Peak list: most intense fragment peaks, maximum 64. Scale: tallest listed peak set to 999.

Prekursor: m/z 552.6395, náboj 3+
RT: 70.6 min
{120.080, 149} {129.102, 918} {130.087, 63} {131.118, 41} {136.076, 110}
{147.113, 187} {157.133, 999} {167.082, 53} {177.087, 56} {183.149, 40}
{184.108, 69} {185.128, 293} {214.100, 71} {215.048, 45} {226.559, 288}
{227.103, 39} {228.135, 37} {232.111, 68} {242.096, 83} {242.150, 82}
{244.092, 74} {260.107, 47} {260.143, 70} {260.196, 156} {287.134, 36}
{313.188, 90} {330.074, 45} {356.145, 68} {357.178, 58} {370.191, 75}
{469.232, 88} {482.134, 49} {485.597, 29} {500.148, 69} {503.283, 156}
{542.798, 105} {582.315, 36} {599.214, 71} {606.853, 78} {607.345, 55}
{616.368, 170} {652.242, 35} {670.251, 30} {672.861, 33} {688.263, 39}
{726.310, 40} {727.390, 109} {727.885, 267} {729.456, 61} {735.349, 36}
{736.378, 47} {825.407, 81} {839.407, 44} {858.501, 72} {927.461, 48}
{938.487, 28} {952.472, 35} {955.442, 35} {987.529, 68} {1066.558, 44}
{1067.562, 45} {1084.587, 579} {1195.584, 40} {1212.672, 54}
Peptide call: ALQMKPEEIINEIK
Est. probability: 99%
Modifications: none; Calculated mass: 1654.8964 Da; Precursor error: +0.2 ppm; Cleavages seen: 11 of 13; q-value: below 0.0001; Source protein: NADH:ubiquinone oxidoreductase, NADH-binding (51 kD) subunit (Ferpe_1116, H9UCH4); Position in protein: 137-150; Measured neutral mass: 1654.897 Da; Residues the ladder does not order: A1-L2, N11-E12
Fragment assignments:
{120.080, 149} [none] {129.102, 918} [y1-H2O] {130.087, 63} [y1-NH3] {131.118, 41} [none] {136.076, 110} [none]
{147.113, 187} [y1] {157.133, 999} [a2] {167.082, 53} [none] {177.087, 56} [none] {183.149, 40} [none]
{184.108, 69} [none] {185.128, 293} [b2] {214.100, 71} [none] {215.048, 45} [none] {226.559, 288} [none]
{227.103, 39} [int PE] {228.135, 37} [int IN] {232.111, 68} [int QM-CO] {242.096, 83} [none] {242.150, 82} [int LQ]
{244.092, 74} [int NE] {260.107, 47} [int QM] {260.143, 70} [int MK] {260.196, 156} [y2] {287.134, 36} [none]
{313.188, 90} [b3] {330.074, 45} [none] {356.145, 68} [int PEE] {357.178, 58} [int INE] {370.191, 75} [none]
{469.232, 88} [int PEEI] {482.134, 49} [none] {485.597, 29} [none] {500.148, 69} [none] {503.283, 156} [y4]
{542.798, 105} [y9 2+] {582.315, 36} [int PEEII] {599.214, 71} [none] {606.853, 78} [y10 2+] {607.345, 55} [none]
{616.368, 170} [y5] {652.242, 35} [none] {670.251, 30} [none] {672.861, 33} [none] {688.263, 39} [none]
{726.310, 40} [none] {727.390, 109} [y12-H2O 2+] {727.885, 267} [y12-NH3 2+] {729.456, 61} [y6] {735.349, 36} [none]
{736.378, 47} [none] {825.407, 81} [none] {839.407, 44} [none] {858.501, 72} [y7] {927.461, 48} [b8]
{938.487, 28} [none] {952.472, 35} [none] {955.442, 35} [none] {987.529, 68} [y8] {1066.558, 44} [none]
{1067.562, 45} [y9-NH3] {1084.587, 579} [y9] {1195.584, 40} [none] {1212.672, 54} [y10]

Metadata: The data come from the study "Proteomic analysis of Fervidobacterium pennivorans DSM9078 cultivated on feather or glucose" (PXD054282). The biological material was derived from Fervidobacterium pennivorans DSM 9078. Sample details: strain: DSM 9078; genome: CP003260. The protease used was trypsin. Mass spectrometer used: Orbitrap Exploris 480.